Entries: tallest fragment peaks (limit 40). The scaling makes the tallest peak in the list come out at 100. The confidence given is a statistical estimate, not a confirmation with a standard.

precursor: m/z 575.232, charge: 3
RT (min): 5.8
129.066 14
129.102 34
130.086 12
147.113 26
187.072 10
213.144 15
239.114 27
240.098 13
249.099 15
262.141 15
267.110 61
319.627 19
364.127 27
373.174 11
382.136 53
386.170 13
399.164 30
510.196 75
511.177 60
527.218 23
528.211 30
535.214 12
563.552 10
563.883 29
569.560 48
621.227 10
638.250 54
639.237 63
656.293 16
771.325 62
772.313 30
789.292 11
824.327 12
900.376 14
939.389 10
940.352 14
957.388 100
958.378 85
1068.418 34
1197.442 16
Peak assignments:
147.113,y_1
262.141,y_2
656.293,y_5
771.325,y_6
386.170,y_6++
900.376,y_7
957.388,y_8
267.110,b_2
382.136,b_3
510.196,b_4
639.237,b_5
824.327,b_7
1197.442,b_10
789.292,b_13++
129.102,y_1-H2O
130.086,y_1-NH3
373.174,y_3-NH3
939.389,y_8-H2O
940.352,y_8-NH3
1068.418,y_9-NH3
249.099,b_2-H2O
364.127,b_3-H2O
621.227,b_5-H2O
239.114,a_2
569.560,parent-NH3+++
187.072,internal GE
511.177,internal EDEH
Proposed sequence: HEDQQ[Deamidated]QGEDEHQDK [0.45] / HEDQ[Deamidated]QQGEDEHQDK [0.40] / HEDQQQ[Deamidated]GEDEHQDK [0.10]
Measured neutral mass: 1722.674 Da

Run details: The sample was obtained from Homo sapiens. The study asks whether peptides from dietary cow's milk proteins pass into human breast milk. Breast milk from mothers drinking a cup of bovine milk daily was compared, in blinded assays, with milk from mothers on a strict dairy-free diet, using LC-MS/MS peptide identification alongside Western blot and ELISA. Recorded for this sample: material: breast milk. The peptides result from digestion with trypsin. How were the ions fragmented? By HCD.